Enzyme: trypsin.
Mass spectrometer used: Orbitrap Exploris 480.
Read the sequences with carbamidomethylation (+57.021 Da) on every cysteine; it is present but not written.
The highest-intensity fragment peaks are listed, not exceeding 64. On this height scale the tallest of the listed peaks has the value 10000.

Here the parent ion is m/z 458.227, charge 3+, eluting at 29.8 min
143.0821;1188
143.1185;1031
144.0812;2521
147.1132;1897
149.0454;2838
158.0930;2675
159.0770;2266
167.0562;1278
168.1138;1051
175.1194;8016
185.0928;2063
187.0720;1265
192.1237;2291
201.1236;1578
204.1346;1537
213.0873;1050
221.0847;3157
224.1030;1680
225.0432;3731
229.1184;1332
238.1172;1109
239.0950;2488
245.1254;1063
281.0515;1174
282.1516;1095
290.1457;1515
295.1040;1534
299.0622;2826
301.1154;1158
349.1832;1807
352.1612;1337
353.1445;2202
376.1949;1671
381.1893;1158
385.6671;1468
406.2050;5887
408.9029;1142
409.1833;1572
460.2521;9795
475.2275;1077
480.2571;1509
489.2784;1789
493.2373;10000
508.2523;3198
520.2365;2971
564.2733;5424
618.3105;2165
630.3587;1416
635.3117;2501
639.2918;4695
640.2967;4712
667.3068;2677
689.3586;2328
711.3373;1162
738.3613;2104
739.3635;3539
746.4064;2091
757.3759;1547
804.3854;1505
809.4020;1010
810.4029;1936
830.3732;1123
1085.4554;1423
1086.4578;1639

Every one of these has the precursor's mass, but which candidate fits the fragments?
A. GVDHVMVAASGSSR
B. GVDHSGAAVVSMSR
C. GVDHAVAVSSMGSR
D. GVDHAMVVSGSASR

Final answer: A, GVDHVMVAASGSSR. Series b and y, matched ions: 11 for A, 3 for B, 3 for C and 4 for D.

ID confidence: 0.99
Fragment assignments:
  493.2373 y5
  175.1194 y1
  406.2050 y4
  564.2733 y6
  639.2918 b6
  508.2523 b5
  158.0930 y1-NH3
  635.3117 y7
  738.3613 b7
  349.1832 y3
  409.1833 b4
  480.2571 a5
  352.1612 internal VDH
  381.1893 a4
  238.1172 y5-H2O++
  475.2275 y5-H2O
  245.1254 y2-NH3
  809.4020 b8